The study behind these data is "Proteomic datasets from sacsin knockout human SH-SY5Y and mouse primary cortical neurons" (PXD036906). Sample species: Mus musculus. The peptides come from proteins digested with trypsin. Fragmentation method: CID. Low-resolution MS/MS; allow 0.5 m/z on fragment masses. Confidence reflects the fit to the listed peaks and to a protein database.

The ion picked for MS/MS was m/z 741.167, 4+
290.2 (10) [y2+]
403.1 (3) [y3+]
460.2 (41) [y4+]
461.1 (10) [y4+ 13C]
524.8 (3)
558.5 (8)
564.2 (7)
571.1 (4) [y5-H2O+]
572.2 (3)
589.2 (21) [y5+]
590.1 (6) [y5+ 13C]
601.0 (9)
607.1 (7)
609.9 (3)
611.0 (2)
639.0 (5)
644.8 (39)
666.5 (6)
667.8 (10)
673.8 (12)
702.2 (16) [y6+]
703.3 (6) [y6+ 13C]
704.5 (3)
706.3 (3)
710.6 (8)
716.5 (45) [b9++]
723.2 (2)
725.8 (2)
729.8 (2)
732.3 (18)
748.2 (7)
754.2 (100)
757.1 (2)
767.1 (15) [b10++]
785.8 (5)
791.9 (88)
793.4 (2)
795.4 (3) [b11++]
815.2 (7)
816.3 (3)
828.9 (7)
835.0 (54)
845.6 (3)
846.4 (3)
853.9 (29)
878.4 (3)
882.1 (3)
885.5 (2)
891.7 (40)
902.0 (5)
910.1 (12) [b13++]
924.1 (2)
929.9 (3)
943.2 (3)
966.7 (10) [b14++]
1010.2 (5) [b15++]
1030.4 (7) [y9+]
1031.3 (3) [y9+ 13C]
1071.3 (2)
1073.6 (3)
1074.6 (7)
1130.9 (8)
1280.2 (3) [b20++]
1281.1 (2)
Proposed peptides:
1. [+229.1629]-K[+229.1629]SDVTETLVTGTQLSQLIEGLDR 99%
PTMs: a TMT 6/10/11-plex tag on the N-terminus and a TMT 6/10/11-plex tag on K1
Formula: C122[13C]8H223N31[15N]2O44
Matched intensity: 29%
Cleavages seen: 11 of 22
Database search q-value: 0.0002
Species: Mus musculus
Precursor neutral mass: 2960.639 Da